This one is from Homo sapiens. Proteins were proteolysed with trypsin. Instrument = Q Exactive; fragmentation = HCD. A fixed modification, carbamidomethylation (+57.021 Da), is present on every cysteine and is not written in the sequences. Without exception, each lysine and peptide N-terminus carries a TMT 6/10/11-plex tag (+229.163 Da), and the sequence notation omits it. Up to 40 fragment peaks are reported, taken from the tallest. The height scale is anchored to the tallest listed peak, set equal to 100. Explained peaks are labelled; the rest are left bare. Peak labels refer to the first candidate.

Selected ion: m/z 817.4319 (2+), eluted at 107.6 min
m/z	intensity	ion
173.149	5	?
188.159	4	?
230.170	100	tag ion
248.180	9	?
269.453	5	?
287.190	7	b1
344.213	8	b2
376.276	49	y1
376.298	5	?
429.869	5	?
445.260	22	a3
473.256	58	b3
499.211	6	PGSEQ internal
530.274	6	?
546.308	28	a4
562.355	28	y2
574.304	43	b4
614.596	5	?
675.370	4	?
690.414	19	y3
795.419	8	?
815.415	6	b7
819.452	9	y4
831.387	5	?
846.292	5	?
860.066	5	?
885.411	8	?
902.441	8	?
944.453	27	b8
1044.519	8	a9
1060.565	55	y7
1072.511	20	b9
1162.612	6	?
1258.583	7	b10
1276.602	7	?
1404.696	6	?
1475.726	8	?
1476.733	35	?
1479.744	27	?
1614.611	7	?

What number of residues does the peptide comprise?
11 residues.

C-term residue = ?
Lysine, written K.

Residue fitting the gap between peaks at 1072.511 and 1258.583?
Difference 186.072, in line with tryptophan (W) (residue mass 186.079).

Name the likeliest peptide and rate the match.
GGETPGSEQWK 0.99

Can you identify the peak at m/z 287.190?
m/z 287.190 is assigned as b1, that is, the first residue (G), charge 1+.

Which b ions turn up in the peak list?
b1, b2, b3, b4, b7, b8, b9 and b10.

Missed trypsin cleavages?
Count: 0.

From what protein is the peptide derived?
C-Jun-amino-terminal kinase-interacting protein 4 (SPAG9, O60271), residues 223 to 233.